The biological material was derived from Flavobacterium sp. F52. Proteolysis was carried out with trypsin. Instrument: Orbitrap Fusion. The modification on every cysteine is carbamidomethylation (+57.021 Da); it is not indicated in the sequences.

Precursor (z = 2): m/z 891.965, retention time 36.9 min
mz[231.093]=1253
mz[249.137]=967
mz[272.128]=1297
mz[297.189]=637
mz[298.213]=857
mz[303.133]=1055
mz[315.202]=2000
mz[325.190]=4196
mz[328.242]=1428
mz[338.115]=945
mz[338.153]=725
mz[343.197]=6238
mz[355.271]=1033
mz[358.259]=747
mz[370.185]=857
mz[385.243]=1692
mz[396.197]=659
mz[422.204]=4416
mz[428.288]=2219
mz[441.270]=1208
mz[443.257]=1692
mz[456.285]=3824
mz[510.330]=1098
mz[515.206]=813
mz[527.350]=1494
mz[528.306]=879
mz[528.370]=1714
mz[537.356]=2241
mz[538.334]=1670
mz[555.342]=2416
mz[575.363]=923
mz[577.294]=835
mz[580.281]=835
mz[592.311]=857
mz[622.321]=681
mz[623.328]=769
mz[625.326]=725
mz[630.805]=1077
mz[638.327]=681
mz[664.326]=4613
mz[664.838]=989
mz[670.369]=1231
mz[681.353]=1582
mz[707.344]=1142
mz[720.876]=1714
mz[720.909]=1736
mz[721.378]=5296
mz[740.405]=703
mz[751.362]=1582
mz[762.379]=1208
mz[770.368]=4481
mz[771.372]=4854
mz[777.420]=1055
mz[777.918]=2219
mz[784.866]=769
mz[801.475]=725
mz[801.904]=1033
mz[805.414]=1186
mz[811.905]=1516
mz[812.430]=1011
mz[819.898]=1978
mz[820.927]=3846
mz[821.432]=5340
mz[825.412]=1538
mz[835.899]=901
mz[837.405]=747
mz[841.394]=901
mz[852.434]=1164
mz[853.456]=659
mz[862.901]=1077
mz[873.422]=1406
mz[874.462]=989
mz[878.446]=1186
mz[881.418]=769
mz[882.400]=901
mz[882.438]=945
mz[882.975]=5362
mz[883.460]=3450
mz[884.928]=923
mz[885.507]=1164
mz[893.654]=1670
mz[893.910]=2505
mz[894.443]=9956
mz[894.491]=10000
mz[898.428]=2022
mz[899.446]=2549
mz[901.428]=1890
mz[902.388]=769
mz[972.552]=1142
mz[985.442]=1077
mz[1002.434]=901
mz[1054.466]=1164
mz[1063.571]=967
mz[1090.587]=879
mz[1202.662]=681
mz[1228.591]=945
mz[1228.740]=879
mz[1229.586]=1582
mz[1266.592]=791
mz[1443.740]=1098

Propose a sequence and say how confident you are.
1. AASILVDSKFESIMGSK | 0.99

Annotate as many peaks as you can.
m/z 315.202: a4
m/z 325.190: b4-H2O
m/z 343.197: b4
m/z 385.243: int ASIL
m/z 422.204: y4
m/z 428.288: a5
m/z 441.270: int ILVD
m/z 443.257: b9++
m/z 456.285: b5
m/z 527.350: a6
m/z 555.342: b6
m/z 622.321: y6
m/z 664.326: y12++
m/z 670.369: b7
m/z 720.876: y13++
m/z 751.362: y7
m/z 777.420: y14++
m/z 812.430: y15-NH3++
m/z 820.927: y15++
m/z 821.432: y15++ isotope
m/z 881.418: y8-NH3
m/z 882.975: precursor-H2O++
m/z 883.460: precursor-NH3++
m/z 885.507: b9
m/z 898.428: y8
m/z 1228.591: y11

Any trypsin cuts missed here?
It contains 1, located after K9.

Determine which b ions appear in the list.
b4, b5, b6, b7 and b9.

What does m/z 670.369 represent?
You are looking at b7 at m/z 670.369, which corresponds to the first 7 residues (AASILVD), charge 1+.

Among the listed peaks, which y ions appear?
y4, y6, y7, y8, y11, y12, y13, y14 and y15.